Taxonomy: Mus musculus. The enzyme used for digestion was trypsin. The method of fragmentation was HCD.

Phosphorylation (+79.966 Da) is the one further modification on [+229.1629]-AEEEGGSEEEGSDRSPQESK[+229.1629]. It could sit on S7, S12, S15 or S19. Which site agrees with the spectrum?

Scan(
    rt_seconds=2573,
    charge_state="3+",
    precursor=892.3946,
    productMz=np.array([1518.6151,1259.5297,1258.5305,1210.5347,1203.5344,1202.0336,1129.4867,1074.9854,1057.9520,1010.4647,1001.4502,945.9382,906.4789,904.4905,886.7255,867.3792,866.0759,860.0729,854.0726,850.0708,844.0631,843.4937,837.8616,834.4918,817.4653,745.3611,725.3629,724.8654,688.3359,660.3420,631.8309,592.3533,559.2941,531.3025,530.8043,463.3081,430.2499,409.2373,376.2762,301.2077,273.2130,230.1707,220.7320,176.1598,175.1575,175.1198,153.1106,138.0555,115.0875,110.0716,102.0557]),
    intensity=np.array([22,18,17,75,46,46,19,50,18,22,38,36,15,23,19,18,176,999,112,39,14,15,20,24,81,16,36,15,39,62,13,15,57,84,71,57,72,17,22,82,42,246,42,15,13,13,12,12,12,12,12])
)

For y9^2 at 631.8309, y10^2 at 660.3420 and y11^2 at 724.8654, S7 gives a match and placement on S12 gives none. The fragment evidence, y7^2 at 530.8043, y10^2 at 660.3420 and y6 at 904.4905, agrees with S7 but not with S15. For y7^2 at 530.8043, y10^2 at 660.3420 and y5 at 817.4653, S7 gives a match and placement on S19 gives none. Site = S7; peptide = [+229.1629]-AEEEGGS[+79.9663]EEEGSDRSPQESK[+229.1629].

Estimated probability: 0.99
Peak annotations: [(376.2762, "y1"), (463.3081, "y2"), (592.3533, "y3"), (817.4653, "y5"), (409.2373, "y5^2"), (904.4905, "y6"), (530.8043, "y7^2"), (631.8309, "y9^2"), (660.3420, "y10^2"), (724.8654, "y11^2"), (301.2077, "b1"), (430.2499, "b2"), (559.2941, "b3"), (688.3359, "b4"), (745.3611, "b5"), (1129.4867, "b9-H3PO4"), (1258.5305, "b10-H3PO4"), (1057.9520, "b18-H3PO4^2"), (273.2130, "a1"), (531.3025, "a3"), (886.7255, "precursor-NH3^3"), (102.0557, "Imm-E"), (230.1707, "tag ion"), (1259.5297, "b10-H3PO4+i")]